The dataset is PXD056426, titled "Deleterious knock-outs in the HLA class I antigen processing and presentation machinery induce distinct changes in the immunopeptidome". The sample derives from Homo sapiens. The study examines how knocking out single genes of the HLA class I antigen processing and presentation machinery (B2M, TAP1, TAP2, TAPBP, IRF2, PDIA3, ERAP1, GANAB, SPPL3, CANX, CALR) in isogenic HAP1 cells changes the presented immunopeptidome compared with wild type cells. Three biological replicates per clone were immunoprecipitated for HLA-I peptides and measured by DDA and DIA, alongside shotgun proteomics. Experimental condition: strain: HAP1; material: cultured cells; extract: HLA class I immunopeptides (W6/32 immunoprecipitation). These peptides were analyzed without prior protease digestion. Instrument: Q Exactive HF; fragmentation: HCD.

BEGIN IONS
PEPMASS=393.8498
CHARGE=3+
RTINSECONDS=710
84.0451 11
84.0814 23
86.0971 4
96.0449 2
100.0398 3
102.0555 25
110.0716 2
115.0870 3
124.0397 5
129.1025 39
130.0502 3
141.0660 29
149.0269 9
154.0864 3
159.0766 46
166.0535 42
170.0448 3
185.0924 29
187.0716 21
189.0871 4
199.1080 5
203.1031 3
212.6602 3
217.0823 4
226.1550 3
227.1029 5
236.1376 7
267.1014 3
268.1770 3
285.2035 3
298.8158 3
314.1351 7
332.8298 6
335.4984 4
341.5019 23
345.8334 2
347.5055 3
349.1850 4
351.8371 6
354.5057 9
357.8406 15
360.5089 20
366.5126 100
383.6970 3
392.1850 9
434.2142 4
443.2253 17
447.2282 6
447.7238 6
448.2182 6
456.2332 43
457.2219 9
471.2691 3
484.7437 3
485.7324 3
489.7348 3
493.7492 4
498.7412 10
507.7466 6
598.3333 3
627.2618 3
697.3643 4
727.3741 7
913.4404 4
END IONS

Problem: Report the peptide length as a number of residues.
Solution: Number of residues: 10.

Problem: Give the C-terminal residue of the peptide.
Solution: It is methionine (M).

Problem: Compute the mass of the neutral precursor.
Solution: 1178.528 Da, which is the difference m/z − 1.00728 multiplied by 3.

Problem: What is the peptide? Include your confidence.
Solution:
#1 GEKRPESETM[Oxidation], confident

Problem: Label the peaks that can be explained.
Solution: 166.0535 -> y1, 267.1014 -> y2, 187.0716 -> b2, 471.2691 -> b4, 236.1376 -> b4++, 697.3643 -> b6, 349.1850 -> b6++, 913.4404 -> b8, 457.2219 -> b8++, 507.7466 -> b9++, 203.1031 -> y2-CH4SO, 383.6970 -> b7-H2O++, 448.2182 -> b8-H2O++, 498.7412 -> b9-H2O++, 159.0766 -> a2, 314.1351 -> int. PES, 84.0451 -> E-H2O immonium, 84.0814 -> K-NH3 immonium, 102.0555 -> E immonium

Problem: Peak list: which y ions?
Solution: y1 and y2.

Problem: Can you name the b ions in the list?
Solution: b2, b4, b6, b8 and b9.

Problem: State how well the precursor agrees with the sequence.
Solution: Calculated m/z: 393.8485; error: +3.2 ppm.

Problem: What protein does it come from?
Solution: Nucleolar pre-ribosomal-associated protein 1 (URB1, O60287), residues 87 to 96.